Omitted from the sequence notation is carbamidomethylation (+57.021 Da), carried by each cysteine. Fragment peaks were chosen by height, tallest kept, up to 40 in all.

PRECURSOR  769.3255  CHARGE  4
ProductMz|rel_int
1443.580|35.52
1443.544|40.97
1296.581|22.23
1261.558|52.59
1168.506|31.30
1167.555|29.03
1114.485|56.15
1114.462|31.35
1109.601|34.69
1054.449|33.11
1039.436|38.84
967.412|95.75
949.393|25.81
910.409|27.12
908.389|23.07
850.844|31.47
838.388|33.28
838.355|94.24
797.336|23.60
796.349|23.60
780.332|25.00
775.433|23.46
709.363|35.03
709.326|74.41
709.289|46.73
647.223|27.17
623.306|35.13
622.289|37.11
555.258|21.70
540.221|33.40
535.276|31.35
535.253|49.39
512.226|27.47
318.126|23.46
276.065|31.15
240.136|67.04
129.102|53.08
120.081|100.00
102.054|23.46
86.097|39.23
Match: EKPPCNAQELEECDIFFEESSSLCR
Assignment confidence: fairly confident
Competing matches: none
Mods: only the fixed ones
Formula: C128H196N34O48S3
Precursor error: -12.2 ppm
Cleavages seen: 11 of 24
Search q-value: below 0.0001
Protein: NudC domain-containing protein 1 (NUDCD1, Q96RS6)
Species: Homo sapiens
Order taken from the database: E1-E9, E12-D14, S22-R25
Fragment ions: 86.097 L/I immonium | 102.054 a1 | 120.081 F immonium | 240.136 b2-H2O | 276.065 internal CD | 318.126 y2-NH3 | 535.276 y4 | 540.221 internal PPCNA | 622.289 y5 | 709.289 b6-NH3 | 709.326 y6 | 780.332 b7-NH3 | 838.388 y7 | 850.844 b14 2+ | 908.389 b8-NH3 | 949.393 y8-H2O | 967.412 y8 | 1054.449 b9 | 1114.485 y9 | 1167.555 b10 | 1261.558 y10 | 1296.581 b11

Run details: Source species: Homo sapiens. Sample details: material: induced pluripotent stem cells; strain: 32R1-P32. Digested with trypsin. The experiment used TripleTOF 5600 as its mass spectrometer.